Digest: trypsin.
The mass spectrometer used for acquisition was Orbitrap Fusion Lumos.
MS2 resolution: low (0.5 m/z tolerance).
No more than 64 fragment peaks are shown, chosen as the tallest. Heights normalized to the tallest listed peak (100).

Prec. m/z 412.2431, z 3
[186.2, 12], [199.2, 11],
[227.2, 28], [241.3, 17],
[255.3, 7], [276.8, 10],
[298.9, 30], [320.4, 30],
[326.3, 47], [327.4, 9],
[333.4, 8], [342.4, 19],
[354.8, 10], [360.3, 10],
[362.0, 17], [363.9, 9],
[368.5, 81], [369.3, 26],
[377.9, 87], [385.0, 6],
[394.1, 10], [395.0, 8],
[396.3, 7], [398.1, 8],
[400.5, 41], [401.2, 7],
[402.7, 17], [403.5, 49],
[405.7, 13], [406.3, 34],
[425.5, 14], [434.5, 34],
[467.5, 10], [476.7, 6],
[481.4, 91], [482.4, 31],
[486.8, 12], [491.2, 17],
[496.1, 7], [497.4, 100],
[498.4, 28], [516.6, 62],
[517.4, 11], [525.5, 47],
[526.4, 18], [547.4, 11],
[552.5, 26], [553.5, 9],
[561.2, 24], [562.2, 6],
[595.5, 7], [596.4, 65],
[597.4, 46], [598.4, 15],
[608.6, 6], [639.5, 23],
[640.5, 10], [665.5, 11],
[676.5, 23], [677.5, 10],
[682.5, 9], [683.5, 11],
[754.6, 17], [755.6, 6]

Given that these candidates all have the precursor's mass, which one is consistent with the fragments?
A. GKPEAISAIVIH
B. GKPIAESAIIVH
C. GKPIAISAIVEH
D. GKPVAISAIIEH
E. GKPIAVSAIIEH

It's B: GKPIAESAIIVH.

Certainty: very strong
Annotation: 186.2 is b2, 241.3 is y4++, 276.8 is y5++, 298.9 is b6++, 320.4 is y6++, 342.4 is b7++, 368.5 is y3, 369.3 is y3 M+1, 377.9 is b8++, 385.0 is y7++, 396.3 is b4, 406.3 is p-H2O+++, 425.5 is b9-H2O++, 434.5 is b9++, 467.5 is b5, 481.4 is y4, 482.4 is y4 M+1, 491.2 is b10++, 525.5 is y10++, 552.5 is y5, 553.5 is y5 M+1, 596.4 is b6, 639.5 is y6, 640.5 is y6 M+1, 665.5 is b7-H2O, 683.5 is b7, 754.6 is b8, 755.6 is b8 M+1